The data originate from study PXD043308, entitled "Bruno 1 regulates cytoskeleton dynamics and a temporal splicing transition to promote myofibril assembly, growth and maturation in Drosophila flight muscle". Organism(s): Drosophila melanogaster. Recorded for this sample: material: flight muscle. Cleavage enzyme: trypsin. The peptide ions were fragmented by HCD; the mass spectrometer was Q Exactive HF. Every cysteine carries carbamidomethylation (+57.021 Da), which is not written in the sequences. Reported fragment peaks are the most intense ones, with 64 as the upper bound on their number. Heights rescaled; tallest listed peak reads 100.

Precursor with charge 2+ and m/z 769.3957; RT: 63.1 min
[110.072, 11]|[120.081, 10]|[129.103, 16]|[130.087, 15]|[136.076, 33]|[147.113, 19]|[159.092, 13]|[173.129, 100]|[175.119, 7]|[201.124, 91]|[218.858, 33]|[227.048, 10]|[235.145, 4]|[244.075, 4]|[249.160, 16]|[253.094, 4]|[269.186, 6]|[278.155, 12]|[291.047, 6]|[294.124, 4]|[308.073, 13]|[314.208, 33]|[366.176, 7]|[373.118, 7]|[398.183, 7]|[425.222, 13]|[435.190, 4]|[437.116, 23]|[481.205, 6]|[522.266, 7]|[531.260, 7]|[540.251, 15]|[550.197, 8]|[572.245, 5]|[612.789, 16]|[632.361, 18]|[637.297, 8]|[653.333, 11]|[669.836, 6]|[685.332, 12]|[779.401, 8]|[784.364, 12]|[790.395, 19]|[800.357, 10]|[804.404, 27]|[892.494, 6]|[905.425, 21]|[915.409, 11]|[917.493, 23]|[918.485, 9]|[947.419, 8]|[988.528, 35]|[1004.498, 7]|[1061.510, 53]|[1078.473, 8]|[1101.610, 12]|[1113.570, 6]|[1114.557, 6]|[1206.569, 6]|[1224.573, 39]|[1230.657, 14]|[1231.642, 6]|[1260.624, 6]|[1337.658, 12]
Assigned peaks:
| m/z | ion |
|---|---|
| 147.113 | y1 +K |
| 278.155 | y2 +M |
| 425.222 | y3 +F |
| 540.251 | y4 +D |
| 653.333 | y5 +I |
| 790.395 | y6 +H |
| 905.425 | y7 +D |
| 1004.498 | y8 +V |
| 1061.510 | y9 +G |
| 531.260 | y9^2 |
| 1224.573 | y10 +Y |
| 612.789 | y10^2 |
| 1337.658 | y11 +L |
| 201.124 | b2 +SL |
| 314.208 | b3 +L |
| 1113.570 | b10 |
| 1260.624 | b11 +F |
| 129.103 | y1-H2O |
| 130.087 | y1-NH3 |
| 1206.569 | y10-H2O |
| 173.129 | a2 |
| 253.094 | int DH |
| 366.176 | int DHI |
| 435.190 | int YGVD |
| 481.205 | int DHID |
| 110.072 | immonium H |
| 120.081 | immonium F |
| 136.076 | immonium Y |
Ranking:
1. SLLYGVDHIDFMK (highly likely, 90%)
PTMs: none
Formula: C71H108N16O20S
Calculated monoisotopic mass: 1536.7647 Da
Error: +7.9 ppm